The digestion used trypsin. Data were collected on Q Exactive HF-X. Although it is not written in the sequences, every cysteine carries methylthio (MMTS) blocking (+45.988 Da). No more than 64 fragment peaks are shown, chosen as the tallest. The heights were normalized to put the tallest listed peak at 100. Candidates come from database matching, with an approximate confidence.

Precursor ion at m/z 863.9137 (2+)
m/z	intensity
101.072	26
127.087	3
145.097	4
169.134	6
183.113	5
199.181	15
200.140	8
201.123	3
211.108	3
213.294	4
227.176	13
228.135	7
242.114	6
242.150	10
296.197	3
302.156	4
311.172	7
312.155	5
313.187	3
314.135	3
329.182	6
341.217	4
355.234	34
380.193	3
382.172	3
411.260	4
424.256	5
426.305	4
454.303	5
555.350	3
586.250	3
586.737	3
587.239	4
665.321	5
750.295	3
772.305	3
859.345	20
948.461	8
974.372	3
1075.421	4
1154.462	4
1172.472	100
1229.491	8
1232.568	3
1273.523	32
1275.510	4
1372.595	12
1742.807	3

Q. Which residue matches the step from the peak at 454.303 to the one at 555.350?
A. Here the gap is 101.047, a match for threonine (T) with its residue mass of 101.048.

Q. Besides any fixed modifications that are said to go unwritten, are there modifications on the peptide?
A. No, none.

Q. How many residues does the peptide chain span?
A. Length: 15 residues.

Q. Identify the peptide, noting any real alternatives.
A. LLQVTPTDSGEYVCR 0.99

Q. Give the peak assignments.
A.
ion	m/z
y10	1172.472
b3	355.234
y11	1273.523
imm(Q)	101.072
y7	859.345
a2	199.181
b2	227.176
y12	1372.595
int(LQ)	242.150
int(QV-CO)	200.140
int(QV)	228.135
int(QVT-H2O)	311.172
int(QVT)	329.182
int(VT-H2O)	183.113
b4	454.303
y10²⁺+i	587.239
y9	1075.421
y10-H2O	1154.462
int(LQV)	341.217
a4	426.305
y4	586.250
y10²⁺	586.737
b5	555.350
y8	974.372
y6	772.305
int(VT)	201.123
int(PTD)	314.135

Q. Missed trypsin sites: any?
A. The peptide contains none.

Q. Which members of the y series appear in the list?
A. y4, y6, y7, y8, y9, y10, y11 and y12.

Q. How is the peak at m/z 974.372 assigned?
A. The ion observed at m/z 974.372 is y8. It represents the last 8 residues (DSGEYVCR), charge 1+.